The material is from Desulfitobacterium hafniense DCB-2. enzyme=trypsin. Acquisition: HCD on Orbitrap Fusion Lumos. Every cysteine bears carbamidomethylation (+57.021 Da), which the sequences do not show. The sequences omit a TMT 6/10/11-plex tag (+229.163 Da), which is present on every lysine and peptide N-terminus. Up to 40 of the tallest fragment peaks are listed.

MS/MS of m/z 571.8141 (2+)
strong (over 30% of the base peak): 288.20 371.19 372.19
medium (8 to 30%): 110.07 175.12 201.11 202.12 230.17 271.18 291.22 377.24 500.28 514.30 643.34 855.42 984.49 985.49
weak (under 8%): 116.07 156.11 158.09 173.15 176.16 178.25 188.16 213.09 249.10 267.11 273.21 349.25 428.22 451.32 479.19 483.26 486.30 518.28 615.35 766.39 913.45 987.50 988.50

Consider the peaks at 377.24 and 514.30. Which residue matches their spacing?
The distance between the peaks is 137.06, which fits the residue mass of histidine (H), 137.06.

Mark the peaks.
y2: 288.20
intact tag: 230.17
y1: 175.12
b5: 855.42
b3: 643.34
b1: 377.24
b2: 514.30
H immonium: 110.07
y4: 500.28
y2-NH3: 271.18
a1: 349.25
int. HE: 267.11
a2: 486.30
a3: 615.35
y1-NH3: 158.09
int. PD: 213.09
b5 2+: 428.22
y6: 766.39
y4-NH3: 483.26
int. HEPD: 479.19
int. HE-H2O: 249.10

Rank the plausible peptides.
FHEPDLR [0.98]

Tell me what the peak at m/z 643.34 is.
mz=643.34; ion=b3; description=the first 3 residues (FHE), charge 1+

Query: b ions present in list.
b1, b2, b3 and b5.